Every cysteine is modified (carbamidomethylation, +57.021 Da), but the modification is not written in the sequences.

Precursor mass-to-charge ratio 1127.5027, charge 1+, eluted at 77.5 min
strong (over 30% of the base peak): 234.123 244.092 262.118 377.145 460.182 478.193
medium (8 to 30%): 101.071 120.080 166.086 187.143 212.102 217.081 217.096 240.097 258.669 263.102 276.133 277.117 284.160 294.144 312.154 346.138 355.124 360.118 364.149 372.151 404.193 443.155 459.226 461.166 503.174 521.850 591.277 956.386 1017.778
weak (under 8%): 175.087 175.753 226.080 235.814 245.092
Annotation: 166.086: y1 +F, 294.144: y2 +Q, 262.118: b2 +NF, 377.145: b3 +D, 478.193: b4 +T, 591.277: b5 +I, 276.133: y2-H2O, 404.193: y3-H2O, 460.182: b4-H2O, 461.166: b4-NH3, 234.123: a2, 217.081: int. DT, 244.092: int. DQ, 263.102: int. FD, 346.138: int. FDT-H2O, 364.149: int. FDT, 372.151: int. DQQ, 101.071: immonium Q, 120.080: immonium F
Peptide matches:
* NFDTIDQQF (prob. 99%)
Explained intensity: 69%; Bonds covered: 6 of 8; Organism: Homo sapiens; Neutral mass: 1126.495 Da

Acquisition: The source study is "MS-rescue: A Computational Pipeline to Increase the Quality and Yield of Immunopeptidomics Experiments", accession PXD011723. The sample under study is from Homo sapiens. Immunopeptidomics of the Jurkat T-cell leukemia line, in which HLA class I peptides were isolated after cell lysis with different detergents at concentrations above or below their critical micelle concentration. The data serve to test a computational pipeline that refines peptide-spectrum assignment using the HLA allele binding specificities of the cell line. Conditions of this sample: strain: Jurkat; material: cells; health: T-cell acute lymphoblastic leukemia; treatment: lysis with sodium deoxycholate; dose: 0.25% (w/v); extract: HLA class I immunoprecipitation (W6/32); fraction: pooled even fractions. The workflow contained no protease digestion step. The measurements were made on Orbitrap Fusion Lumos.